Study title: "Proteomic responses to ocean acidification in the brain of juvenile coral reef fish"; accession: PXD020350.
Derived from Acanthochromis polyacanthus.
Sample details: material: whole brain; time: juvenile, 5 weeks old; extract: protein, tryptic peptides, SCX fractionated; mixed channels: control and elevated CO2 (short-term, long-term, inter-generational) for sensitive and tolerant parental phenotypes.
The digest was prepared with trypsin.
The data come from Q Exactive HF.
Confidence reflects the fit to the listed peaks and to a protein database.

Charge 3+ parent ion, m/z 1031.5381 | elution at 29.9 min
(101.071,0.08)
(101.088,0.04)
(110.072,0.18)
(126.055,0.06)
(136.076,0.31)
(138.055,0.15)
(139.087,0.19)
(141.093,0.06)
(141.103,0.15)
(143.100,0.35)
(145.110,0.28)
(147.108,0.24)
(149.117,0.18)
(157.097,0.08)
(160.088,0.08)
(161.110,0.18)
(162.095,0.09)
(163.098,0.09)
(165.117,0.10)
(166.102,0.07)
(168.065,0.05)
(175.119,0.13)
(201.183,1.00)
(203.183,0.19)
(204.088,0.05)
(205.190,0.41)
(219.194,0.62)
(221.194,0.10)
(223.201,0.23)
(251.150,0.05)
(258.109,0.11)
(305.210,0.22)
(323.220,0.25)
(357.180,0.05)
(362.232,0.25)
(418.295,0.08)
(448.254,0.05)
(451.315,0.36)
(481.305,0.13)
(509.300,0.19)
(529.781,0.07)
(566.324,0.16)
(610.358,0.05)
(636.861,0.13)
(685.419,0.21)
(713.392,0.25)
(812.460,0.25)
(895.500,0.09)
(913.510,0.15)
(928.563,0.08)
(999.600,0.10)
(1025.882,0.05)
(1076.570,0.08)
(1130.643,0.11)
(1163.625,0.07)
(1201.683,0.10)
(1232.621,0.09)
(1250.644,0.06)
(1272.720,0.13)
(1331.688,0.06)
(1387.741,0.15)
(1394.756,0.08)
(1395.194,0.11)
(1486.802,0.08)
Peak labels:
imm Q	101.071
imm H	110.072
imm Y	136.076
internal-DAA	258.109
whole tag	305.210
internal-VQE	357.180
b1	362.232
y1	451.315
a2	481.305
b2	509.300
b3	566.324
y9^2+	636.861
y3	685.419
b4	713.392
b5	812.460
b6-H2O	895.500
b6	913.510
y5	928.563
y6	999.600
prec-NH3^3+	1025.882
b7	1076.570
y7	1130.643
y8	1201.683
b9-H2O	1232.621
b9	1250.644
y9	1272.720
b10-H2O	1331.688
y10	1387.741
y11	1486.802
Match: [iTRAQ8plex]-GFGFVTYSSVQEVDAAMASRPHK[iTRAQ8plex]
P(correct): 99%
PTMs: an iTRAQ 8-plex tag on the N-terminus and an iTRAQ 8-plex tag on K23 | Molecular formula: C124[13C]14H214N36[15N]2O40S | Calculated monoisotopic mass: 3091.6011 Da | Mass error: -2.8 ppm | Intensity explained: 41% | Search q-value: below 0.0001 | Species: Acanthochromis polyacanthus | Measured neutral mass: 3091.592 Da | Order taken from the database: V10-E12, S19-R20, P21-H22